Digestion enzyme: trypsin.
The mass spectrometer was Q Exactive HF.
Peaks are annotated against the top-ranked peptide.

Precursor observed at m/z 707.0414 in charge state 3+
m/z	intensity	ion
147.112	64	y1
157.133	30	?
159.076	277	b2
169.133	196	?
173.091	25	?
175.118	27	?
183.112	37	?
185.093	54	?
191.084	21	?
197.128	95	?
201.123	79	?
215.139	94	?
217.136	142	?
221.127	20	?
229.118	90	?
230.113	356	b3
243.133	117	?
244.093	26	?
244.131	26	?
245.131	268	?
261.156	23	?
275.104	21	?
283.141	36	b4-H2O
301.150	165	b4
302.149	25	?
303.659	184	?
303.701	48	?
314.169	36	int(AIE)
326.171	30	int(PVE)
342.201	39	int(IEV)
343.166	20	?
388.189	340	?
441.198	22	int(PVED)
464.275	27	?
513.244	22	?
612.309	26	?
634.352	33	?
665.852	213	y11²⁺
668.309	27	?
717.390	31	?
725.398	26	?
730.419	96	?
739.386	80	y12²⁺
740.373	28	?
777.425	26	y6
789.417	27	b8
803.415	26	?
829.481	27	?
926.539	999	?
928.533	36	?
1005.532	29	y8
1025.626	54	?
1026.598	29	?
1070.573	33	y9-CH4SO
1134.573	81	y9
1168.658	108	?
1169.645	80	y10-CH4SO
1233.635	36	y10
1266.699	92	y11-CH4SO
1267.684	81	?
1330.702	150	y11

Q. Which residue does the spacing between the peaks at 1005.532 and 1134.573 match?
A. With a residue mass of 129.043, glutamate (E) matches the gap of 129.041.

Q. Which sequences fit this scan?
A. {"TGAAIEVFPVEDLNM[+15.9949]IQKK": "very high, 99%"}

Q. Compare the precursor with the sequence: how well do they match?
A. The theoretical m/z is 707.0416, which gives an error of -0.3 ppm.

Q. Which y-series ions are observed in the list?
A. y1, y6, y8, y9, y10, y11 and y12.

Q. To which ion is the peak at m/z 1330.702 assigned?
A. m/z 1330.702 = y11; the last 11 residues (PVEDLNMIQKK), charge 1+.

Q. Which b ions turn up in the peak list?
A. b2, b3, b4 and b8.